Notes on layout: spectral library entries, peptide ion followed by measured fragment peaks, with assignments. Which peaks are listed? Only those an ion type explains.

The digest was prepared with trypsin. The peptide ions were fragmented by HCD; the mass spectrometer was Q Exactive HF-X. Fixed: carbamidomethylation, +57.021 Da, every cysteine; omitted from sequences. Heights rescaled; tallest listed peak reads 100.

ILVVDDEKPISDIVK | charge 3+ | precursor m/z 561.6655
129.104	35	y1-H2O
130.088	12	y1-NH3
147.115	28	y1
185.167	12	internal LV-CO
199.183	100	a2
213.162	12	internal LV
227.178	60	b2
246.185	12	y2
298.180	7	internal PIS
359.270	9	y3
429.202	7	internal VVDD
459.178	9	internal VDDE
629.838	23	y11²⁺
679.373	42	y12²⁺
728.908	85	y13²⁺
771.471	59	y7
785.451	30	y14²⁺
899.569	8	y8
1258.665	12	y11
Probability correct: 99%

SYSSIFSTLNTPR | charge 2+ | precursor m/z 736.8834
120.083	9	Imm-F
136.077	13	Imm-Y
175.121	12	y1
216.101	24	internal NT
223.111	66	a2
251.106	41	b2
272.175	15	y2
320.128	12	b3-H2O
338.139	11	b3
373.224	10	y3
407.161	24	b4-H2O
487.269	12	y4
520.246	10	b5-H2O
600.351	13	y5
701.404	18	y6
788.436	48	y7
935.506	100	y8
1048.590	15	y9
1135.624	15	y10
1222.658	21	y11
Probability correct: 99%

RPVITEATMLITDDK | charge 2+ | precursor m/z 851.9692
104.055	14	Imm-M
129.104	33	y1-H2O
130.088	22	y1-NH3
147.115	58	y1
244.133	9	y2-H2O
262.143	100	y2
377.171	36	y3
434.755	9	b8²⁺
460.209	9	y4-H2O
478.220	96	y4
491.270	21	b9-H2O²⁺
500.275	11	b9²⁺
556.820	14	b10²⁺
591.306	34	y5
696.411	11	b6
704.391	13	y6
842.962	57	precursor-H2O²⁺
843.461	69	precursor-NH3²⁺
868.503	20	b8
999.543	41	b9
1084.632	9	a10
1112.628	57	b10
1197.722	19	a11
1225.712	60	b11
1326.766	17	b12
1441.791	42	b13
1546.831	8	y14
1556.817	27	b14
Probability correct: 99%

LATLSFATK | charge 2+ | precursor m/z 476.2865
120.083	29	Imm-F
129.104	39	y1-H2O
130.088	19	y1-NH3
147.115	32	y1
157.136	98	a2
185.131	67	b2
248.164	19	y2
375.220	19	y7-H2O²⁺
410.738	30	y8-H2O²⁺
466.273	17	y4
467.282	17	precursor-H2O²⁺
553.305	62	y5
666.391	28	y6
767.439	100	y7
820.464	22	y8-H2O
838.478	43	y8
Probability correct: 99%

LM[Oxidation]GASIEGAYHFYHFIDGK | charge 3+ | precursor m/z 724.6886
110.073	26	Imm-H
120.083	26	Imm-F
129.104	28	y1-H2O
136.077	22	Imm-Y
147.115	20	y1
197.131	43	b2-CH4SO
204.137	60	y2
216.101	17	internal GAS
261.130	44	b2
318.152	26	b3
319.165	48	y3
432.251	18	y4
579.323	20	y5
703.354	21	precursor-CH4SO³⁺
716.386	20	y6
727.857	24	y12²⁺
792.374	26	y13²⁺
848.918	17	y14²⁺
879.439	16	y7
892.434	37	y15²⁺
956.468	100	y17²⁺
1026.517	22	y8
1029.985	13	y18²⁺
1163.579	19	y9
Probability correct: 99%